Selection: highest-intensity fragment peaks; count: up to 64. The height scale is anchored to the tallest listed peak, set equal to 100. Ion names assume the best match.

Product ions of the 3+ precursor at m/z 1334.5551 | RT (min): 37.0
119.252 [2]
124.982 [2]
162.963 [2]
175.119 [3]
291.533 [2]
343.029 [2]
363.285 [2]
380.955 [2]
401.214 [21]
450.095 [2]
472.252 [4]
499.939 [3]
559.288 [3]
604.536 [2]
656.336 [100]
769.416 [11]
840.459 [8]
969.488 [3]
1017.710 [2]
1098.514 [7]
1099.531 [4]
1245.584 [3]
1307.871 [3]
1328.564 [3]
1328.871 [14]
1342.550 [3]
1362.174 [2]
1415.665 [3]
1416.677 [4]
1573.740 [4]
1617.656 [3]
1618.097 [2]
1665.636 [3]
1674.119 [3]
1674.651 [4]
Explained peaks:
y1+ +R 175.119
y3+ +PE 401.214
y4+ +A 472.252
y5+ +S 559.288
y6+ +P 656.336
y7+ +L 769.416
y8+ +A 840.459
y9+ +E 969.488
y11+ +M(+15.99)E 1245.584
y13+ +GL 1415.665
y15+ +SA 1573.740
b12-NH3+ 1342.550
precursor-H2O+++ 1328.564
precursor-NH3+++ 1328.871
y13+ 13C 1416.677
Potential peptides: {"QENQEAEREGGMSC(+57.02)SC(+57.02)SSGSGEASAGLM(+15.99)EEALPSAPER": "high"}
Calculated mass: 4000.6415 Da
Error: +0.5 ppm
Order not shown by the fragments: Q1-A23, S24-A25, G26-L27, M28-E29, P36-E37

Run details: Sample: Homo sapiens. Sample conditions: strain: HEK293T; medium: DMEM with 10% fetal calf serum and 2 mM glutamine; method: Q Exactive, HCD, label-free. Peptides were generated by digestion with trypsin. Fragmented using HCD.